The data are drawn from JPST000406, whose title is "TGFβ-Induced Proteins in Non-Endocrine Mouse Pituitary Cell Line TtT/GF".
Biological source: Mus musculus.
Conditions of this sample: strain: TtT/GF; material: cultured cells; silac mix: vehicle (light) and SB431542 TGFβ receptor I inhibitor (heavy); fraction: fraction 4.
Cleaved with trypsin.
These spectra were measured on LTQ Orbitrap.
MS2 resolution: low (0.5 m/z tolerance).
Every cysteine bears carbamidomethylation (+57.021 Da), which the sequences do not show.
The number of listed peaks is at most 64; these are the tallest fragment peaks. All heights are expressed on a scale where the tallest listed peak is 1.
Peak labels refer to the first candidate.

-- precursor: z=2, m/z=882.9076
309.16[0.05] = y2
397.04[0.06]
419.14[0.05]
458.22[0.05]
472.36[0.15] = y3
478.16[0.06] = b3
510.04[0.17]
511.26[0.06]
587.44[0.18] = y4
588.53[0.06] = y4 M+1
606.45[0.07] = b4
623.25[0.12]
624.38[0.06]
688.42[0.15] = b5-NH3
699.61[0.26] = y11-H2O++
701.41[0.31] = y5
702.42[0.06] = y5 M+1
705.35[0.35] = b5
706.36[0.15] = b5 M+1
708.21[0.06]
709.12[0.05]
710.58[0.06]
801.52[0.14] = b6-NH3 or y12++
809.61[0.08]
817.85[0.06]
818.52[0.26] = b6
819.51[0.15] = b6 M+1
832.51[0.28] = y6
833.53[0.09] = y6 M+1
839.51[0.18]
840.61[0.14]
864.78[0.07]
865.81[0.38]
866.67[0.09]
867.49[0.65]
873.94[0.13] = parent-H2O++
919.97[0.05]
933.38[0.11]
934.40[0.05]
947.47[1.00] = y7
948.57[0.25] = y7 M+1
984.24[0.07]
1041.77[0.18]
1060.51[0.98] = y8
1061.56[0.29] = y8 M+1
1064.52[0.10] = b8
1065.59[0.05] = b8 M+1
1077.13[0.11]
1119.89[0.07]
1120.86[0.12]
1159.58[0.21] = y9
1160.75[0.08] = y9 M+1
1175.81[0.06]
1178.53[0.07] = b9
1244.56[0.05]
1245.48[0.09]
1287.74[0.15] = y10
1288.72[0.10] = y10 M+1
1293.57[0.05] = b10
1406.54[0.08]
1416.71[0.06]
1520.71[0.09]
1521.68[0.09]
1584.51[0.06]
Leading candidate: YWQQVIDMNDYQR[Label:13C(6)]
Confidence in the match: 0.99
Lower-ranked matches: none
Molecular formula: C72[13C]6H111N21O24S; Error: -1.5 ppm; Intensity explained: 62%; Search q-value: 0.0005; Protein: UDP-glucose 6-dehydrogenase (Ugdh, O70475); Residues: 299-311; Neutral mass: 1763.801 Da; Stretches of unproven order: Y1-Q3, Q12-R13